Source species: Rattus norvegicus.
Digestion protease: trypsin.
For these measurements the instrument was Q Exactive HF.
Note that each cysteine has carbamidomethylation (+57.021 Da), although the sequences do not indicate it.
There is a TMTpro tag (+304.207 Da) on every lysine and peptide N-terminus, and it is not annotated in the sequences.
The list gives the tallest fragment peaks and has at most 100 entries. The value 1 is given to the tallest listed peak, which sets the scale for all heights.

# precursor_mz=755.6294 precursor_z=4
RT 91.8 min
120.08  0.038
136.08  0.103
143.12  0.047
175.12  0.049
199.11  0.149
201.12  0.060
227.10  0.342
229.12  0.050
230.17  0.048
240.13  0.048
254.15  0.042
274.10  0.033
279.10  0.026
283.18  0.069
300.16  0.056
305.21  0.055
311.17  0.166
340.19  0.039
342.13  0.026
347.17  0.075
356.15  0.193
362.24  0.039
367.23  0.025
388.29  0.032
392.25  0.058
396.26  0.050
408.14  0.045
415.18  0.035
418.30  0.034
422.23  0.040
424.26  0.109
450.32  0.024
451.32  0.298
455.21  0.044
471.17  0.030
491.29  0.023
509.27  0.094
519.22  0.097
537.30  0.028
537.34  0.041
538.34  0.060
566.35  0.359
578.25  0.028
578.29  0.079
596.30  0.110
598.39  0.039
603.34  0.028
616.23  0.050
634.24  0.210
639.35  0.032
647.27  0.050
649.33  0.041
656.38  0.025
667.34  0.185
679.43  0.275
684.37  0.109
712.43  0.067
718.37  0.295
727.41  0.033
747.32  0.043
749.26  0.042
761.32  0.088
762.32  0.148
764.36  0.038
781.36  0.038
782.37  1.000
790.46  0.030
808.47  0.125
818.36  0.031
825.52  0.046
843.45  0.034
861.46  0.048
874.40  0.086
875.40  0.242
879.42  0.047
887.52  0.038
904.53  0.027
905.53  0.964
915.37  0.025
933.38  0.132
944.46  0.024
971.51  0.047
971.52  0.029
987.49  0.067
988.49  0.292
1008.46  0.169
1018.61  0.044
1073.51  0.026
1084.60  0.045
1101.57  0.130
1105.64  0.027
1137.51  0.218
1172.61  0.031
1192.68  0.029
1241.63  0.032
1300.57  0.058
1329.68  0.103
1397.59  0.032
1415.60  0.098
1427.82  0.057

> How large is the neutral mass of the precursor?
The expression (m/z − 1.00728) × 4 evaluates to 3018.488 Da.

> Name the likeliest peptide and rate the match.
GM[Oxidation]SADPEEYDLADLSSLPEIDK - confident

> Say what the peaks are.
782.37 = b5, 905.53 = y5, 566.35 = y2, 227.10 = internal PE, 451.32 = y1, 718.37 = b5-CH4SO, 679.43 = y3, 1137.51 = b8, 634.24 = internal PEEYD, 356.15 = internal PEE, 667.34 = b4, 1008.46 = b7, 199.11 = internal PE-CO, 808.47 = y4, 596.30 = b3, 136.08 = imm. Y, 1415.60 = b10, 509.27 = b2, 578.29 = b3-H2O, 201.12 = internal LS, 1300.57 = b9, 300.16 = internal DLA, 305.21 = cleaved tag, 229.12 = internal DL, 879.42 = b6, 408.14 = internal EYD, 1018.61 = y6, 455.21 = internal PEID, 747.32 = internal PEEYDL, 649.33 = b4-H2O, 362.24 = b1, 340.19 = internal LPE, 887.52 = y5-H2O, 764.36 = b5-H2O, 415.18 = internal DLAD, 274.10 = internal SAD, 639.35 = a4, 1397.59 = b10-H2O, 471.17 = internal DPEE, 790.46 = y4-H2O, 1192.68 = y8, 603.34 = b4-CH4SO, 1105.64 = y7, 279.10 = internal YD, 342.13 = internal DPE, 1073.51 = b8-CH4SO, 944.46 = b7-CH4SO
Probable second peptide in the scan: SPPQEQINMLLNFK [z=3] - 598.39 = y2, 712.43 = y3, 825.52 = y4, 843.45 = b5, 971.51 = b6, 1084.60 = b7, 1329.68 = b9